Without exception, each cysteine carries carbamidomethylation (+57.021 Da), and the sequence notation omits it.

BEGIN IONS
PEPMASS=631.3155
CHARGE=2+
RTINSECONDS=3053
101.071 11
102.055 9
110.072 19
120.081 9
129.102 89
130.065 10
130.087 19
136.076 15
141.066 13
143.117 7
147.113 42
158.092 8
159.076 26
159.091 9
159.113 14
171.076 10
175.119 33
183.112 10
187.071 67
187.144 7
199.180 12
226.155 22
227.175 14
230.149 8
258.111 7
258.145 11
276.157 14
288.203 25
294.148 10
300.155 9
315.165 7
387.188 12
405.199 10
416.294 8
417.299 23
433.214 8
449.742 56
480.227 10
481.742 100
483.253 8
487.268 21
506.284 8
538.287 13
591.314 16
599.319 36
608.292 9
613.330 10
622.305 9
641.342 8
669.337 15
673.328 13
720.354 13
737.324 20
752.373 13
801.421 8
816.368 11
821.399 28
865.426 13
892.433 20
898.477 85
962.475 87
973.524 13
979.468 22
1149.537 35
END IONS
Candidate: GEIPKEQWM(ox)K
Conf.: 99%
Formula: C56H88N14O17S | Calculated mass: 1260.6173 Da | Error: -0.6 ppm | Matched intensity: 61% | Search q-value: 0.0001 | Organism: Mus musculus | Precursor neutral mass: 1260.616 Da | Stretches of unproven order: G1-E2
Peak assignments: 481.74 [y7^2+] | 129.10 [y1-18] | 962.48 [y7] | 898.48 [y7-64] | 187.07 [b2] | 449.74 [y7-64^2+] | 147.11 [y1] | 599.32 [precursor-64^2+] | 159.08 [a2] | 737.32 [y5] | 130.09 [y1-17] | 669.34 [internal-PKEQW] | 673.33 [y5-64] | 865.43 [y6] | 538.29 [y8^2+] | 101.07 [immonium Q] | 816.37 [internal-PKEQWM(ox)] | 480.23 [y3] | 294.15 [y2] | 102.06 [immonium E] | 622.31 [precursor-18^2+] | 608.29 [y4] | 300.16 [b3] | 159.09 [immonium W] | 506.28 [y8-64^2+] | 433.21 [y6^2+] | 483.25 [internal-PKEQ] | 801.42 [y6-64] | 230.15 [y2-64]

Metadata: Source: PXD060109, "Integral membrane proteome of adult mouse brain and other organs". Species sampled: Mus musculus. Sample details: genotype: wild type; material: intestine; extract: integral membrane fraction (carbonate-extracted); time: adult. Protein cleavage by trypsin.